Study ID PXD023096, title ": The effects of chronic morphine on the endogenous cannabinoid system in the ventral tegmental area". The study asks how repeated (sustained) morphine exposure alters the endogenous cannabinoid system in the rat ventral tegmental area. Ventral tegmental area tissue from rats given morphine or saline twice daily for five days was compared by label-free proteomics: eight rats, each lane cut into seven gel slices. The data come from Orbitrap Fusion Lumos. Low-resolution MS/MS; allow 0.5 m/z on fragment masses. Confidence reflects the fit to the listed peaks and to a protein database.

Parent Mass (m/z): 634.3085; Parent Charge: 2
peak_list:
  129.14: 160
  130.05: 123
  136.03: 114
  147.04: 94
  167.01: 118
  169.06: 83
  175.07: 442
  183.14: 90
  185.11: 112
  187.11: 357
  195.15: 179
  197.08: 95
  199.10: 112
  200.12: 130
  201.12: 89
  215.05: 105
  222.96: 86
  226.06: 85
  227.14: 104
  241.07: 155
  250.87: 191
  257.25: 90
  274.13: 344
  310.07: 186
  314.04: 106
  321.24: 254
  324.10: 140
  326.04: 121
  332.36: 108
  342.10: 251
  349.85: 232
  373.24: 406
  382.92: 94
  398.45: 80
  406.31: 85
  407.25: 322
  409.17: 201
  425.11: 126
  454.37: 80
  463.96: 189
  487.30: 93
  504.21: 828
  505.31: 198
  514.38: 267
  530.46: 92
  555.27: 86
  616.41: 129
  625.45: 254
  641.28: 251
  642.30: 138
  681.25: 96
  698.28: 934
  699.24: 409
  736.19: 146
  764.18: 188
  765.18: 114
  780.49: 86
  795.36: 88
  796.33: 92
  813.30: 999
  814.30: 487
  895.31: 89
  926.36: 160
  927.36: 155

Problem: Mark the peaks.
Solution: y1 +R (175.07), y2 +V (274.13), y3 +V (373.24), y4 +M (504.21), y5 +H (641.28), y5 2+ (321.24), y6 +G (698.28), y6 2+ (349.85), y7 +D (813.30), y7 2+ (407.25), y8 +L (926.36), y9 2+ +T (514.38), b2 +[Ammonia-loss]-QE (241.07), b3 +T (342.10), b7 (764.18), b8 +M (895.31), y6-NH3 (681.25), y7-H2O (795.36), y7-NH3 (796.33), b2-H2O (222.96), b3-H2O (324.10), a3 (314.04), precursor-H2O 2+ (625.45), y4 isotope (505.31), y5 isotope (642.30), y6 isotope (699.24), b7 isotope (765.18), y7 isotope (814.30)

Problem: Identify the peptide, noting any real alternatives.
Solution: [Ammonia-loss]-QETLDGHMVVR, firm, 99%